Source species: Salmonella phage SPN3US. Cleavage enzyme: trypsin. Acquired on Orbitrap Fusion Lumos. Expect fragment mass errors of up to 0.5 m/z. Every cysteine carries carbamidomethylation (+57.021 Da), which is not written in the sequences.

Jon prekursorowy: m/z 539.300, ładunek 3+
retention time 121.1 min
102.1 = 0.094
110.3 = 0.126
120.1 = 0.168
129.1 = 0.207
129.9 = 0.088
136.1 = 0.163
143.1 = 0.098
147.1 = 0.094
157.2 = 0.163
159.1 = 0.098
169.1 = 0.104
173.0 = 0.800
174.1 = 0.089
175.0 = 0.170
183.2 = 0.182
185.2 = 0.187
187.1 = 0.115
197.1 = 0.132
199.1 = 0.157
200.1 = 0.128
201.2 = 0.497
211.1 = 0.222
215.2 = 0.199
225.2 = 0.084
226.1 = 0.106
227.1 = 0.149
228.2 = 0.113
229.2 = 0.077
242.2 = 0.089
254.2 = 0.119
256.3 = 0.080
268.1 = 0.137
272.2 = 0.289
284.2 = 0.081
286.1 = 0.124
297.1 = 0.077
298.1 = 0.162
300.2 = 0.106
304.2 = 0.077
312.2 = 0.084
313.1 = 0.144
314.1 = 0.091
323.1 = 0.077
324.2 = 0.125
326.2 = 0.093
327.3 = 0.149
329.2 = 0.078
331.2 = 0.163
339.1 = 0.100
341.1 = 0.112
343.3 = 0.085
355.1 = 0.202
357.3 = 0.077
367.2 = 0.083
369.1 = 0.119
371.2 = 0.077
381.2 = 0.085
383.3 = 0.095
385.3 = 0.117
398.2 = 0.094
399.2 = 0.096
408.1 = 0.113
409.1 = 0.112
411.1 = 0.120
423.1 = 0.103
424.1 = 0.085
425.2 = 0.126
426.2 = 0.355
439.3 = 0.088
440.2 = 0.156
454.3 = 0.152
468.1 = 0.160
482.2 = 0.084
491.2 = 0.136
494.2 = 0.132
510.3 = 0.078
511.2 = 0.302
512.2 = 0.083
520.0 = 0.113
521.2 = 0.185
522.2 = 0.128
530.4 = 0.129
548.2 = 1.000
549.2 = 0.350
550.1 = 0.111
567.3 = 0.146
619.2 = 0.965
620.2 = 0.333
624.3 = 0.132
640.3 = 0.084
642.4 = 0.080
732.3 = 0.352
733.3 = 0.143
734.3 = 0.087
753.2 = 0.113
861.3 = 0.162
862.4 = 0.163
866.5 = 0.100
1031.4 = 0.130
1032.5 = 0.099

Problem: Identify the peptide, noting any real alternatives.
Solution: SLALTVGLELAGCGVR
Assignment confidence: 99%
Next best: none

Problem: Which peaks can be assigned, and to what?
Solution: a2+ (173.0) | y1+ (175.0) | b2+ (201.2) | b3+ (272.2) | y3+ (331.2) | a4+ (357.3) | b4+ (385.3) | y4+ (491.2) | y5+ (548.2) | y5+ iso1 (549.2) | b6-H2O+ (567.3) | y6+ (619.2) | y6+ iso1 (620.2) | b7-H2O+ (624.3) | b7+ (642.4) | y7+ (732.3) | y7+ iso1 (733.3) | y8+ (861.3) | y10+ (1031.4) | y10+ iso1 (1032.5)

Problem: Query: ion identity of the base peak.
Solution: Peak m/z 548.2 -> y5+: the last 5 residues (GCGVR), charge 1+.

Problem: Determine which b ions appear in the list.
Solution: b2, b3, b4 and b7.

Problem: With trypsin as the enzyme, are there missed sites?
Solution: None.

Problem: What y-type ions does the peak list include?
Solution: y1, y3, y4, y5, y6, y7, y8 and y10.